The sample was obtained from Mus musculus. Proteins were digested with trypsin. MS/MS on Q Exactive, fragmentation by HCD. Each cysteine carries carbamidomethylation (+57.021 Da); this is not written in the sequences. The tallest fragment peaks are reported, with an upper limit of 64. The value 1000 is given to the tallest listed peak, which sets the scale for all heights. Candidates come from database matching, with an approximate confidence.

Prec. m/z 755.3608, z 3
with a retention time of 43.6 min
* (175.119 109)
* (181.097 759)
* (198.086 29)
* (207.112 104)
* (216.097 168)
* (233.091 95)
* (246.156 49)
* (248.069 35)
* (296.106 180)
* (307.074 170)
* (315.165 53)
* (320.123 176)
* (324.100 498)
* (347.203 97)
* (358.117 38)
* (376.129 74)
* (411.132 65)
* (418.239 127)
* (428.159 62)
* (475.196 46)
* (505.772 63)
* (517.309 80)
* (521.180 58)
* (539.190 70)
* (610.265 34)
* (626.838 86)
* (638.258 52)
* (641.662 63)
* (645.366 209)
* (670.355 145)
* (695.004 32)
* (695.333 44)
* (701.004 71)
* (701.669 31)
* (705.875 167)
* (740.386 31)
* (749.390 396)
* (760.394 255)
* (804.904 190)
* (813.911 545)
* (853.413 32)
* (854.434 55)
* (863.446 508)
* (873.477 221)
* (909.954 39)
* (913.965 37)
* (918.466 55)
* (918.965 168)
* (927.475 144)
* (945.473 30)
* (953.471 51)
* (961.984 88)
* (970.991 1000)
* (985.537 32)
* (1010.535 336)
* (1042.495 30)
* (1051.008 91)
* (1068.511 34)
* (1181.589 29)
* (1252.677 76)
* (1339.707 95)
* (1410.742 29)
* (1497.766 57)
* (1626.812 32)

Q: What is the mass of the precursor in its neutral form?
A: Evaluating 3 × (m/z − 1.00728) gives 2263.061 Da.

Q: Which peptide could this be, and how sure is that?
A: YCSQVESASK[+114.0429]HLDQVATAR
How sure: secure

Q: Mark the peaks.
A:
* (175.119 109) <y1>
* (181.097 759) <unassigned>
* (198.086 29) <SQ-H2O internal>
* (207.112 104) <unassigned>
* (216.097 168) <SQ internal>
* (233.091 95) <unassigned>
* (246.156 49) <y2>
* (248.069 35) <CS internal>
* (296.106 180) <a2>
* (307.074 170) <unassigned>
* (315.165 53) <SQV internal>
* (320.123 176) <unassigned>
* (324.100 498) <b2>
* (347.203 97) <y3>
* (358.117 38) <CSQ-H2O internal>
* (376.129 74) <CSQ internal>
* (411.132 65) <b3>
* (418.239 127) <y4>
* (428.159 62) <unassigned>
* (475.196 46) <CSQV internal>
* (505.772 63) <y9^2+>
* (517.309 80) <y5>
* (521.180 58) <b4-H2O>
* (539.190 70) <b4>
* (610.265 34) <a5>
* (626.838 86) <y10^2+>
* (638.258 52) <b5>
* (641.662 63) <unassigned>
* (645.366 209) <y6>
* (670.355 145) <y11^2+>
* (695.004 32) <unassigned>
* (695.333 44) <unassigned>
* (701.004 71) <y18^3+>
* (701.669 31) <unassigned>
* (705.875 167) <y12^2+>
* (740.386 31) <y13-H2O^2+>
* (749.390 396) <y13^2+>
* (760.394 255) <y7>
* (804.904 190) <y14-H2O^2+>
* (813.911 545) <y14^2+>
* (853.413 32) <unassigned>
* (854.434 55) <y15-H2O^2+>
* (863.446 508) <y15^2+>
* (873.477 221) <y8>
* (909.954 39) <unassigned>
* (913.965 37) <unassigned>
* (918.466 55) <y16-H2O^2+>
* (918.965 168) <y16-NH3^2+>
* (927.475 144) <y16^2+>
* (945.473 30) <unassigned>
* (953.471 51) <unassigned>
* (961.984 88) <y17-H2O^2+>
* (970.991 1000) <y17^2+>
* (985.537 32) <unassigned>
* (1010.535 336) <y9>
* (1042.495 30) <y18-NH3^2+>
* (1051.008 91) <y18^2+>
* (1068.511 34) <unassigned>
* (1181.589 29) <unassigned>
* (1252.677 76) <y10>
* (1339.707 95) <y11>
* (1410.742 29) <y12>
* (1497.766 57) <y13>
* (1626.812 32) <y14>